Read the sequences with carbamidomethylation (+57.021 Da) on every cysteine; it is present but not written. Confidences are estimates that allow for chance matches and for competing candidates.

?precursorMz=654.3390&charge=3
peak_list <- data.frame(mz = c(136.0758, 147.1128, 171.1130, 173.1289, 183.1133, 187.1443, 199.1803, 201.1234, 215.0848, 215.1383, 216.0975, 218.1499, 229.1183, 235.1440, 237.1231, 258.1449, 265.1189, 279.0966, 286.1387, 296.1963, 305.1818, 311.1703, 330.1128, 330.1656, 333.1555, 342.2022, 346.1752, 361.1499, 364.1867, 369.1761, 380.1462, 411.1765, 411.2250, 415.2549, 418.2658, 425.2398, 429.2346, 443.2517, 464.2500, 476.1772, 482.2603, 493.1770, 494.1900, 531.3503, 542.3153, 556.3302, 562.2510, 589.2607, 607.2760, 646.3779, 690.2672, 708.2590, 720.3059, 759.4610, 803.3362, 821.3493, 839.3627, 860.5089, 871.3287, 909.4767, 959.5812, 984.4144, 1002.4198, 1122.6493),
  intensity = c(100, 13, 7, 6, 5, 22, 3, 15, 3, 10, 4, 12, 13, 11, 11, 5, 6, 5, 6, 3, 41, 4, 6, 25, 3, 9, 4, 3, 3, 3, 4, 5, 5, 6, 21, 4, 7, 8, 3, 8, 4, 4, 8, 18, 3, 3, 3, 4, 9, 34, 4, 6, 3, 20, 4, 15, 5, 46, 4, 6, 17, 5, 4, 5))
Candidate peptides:
1. IGGTYDMTYVTLDILSAK | high
Formula: C88H141N19O29S | Calculated monoisotopic mass: 1959.9863 Da | Matched intensity: 79% | Bonds covered: 12 of 17 | From protein: Transthyretin-like protein 15 (ttr-15, Q22288) | Protein positions: 108-125 | Taxon: Caenorhabditis elegans | Stretches of unproven order: I1-G2, G3-D6, M7-T8
Fragment ions: immonium Y 136.0758, y8+ 860.5089, y3+ 305.1818, y6+ 646.3779, internal TLD 330.1656, internal TL-CO 187.1443, y4+ 418.2658, y7+ 759.4610, y5+ 531.3503, y9+ 959.5812, b8-H2O+ 821.3493, y2-NH3+ 201.1234, y1+ 147.1128, internal LD 229.1183, y2+ 218.1499, internal TY-CO 237.1231, internal TL 215.1383, b6+ 607.2760, internal LDI 342.2022, internal TLDI 443.2517, b2+ 171.1130, internal VTLD 429.2346, internal TY 265.1189, y10+ 1122.6493, b8+ 839.3627, internal YD 279.0966, b9-H2O+ 984.4144, internal TYD 380.1462, b6-H2O+ 589.2607, internal GGT 216.0975, internal TYV-H2O 346.1752, b4-H2O+ 311.1703, b9+ 1002.4198, internal TYV 364.1867, b7-H2O+ 720.3059

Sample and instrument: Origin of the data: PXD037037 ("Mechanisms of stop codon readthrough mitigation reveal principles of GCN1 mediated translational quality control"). Species in the dataset: Caenorhabditis elegans and Homo sapiens. Cleavage enzyme: trypsin. MS instrument: Q Exactive HF | fragmentation: HCD.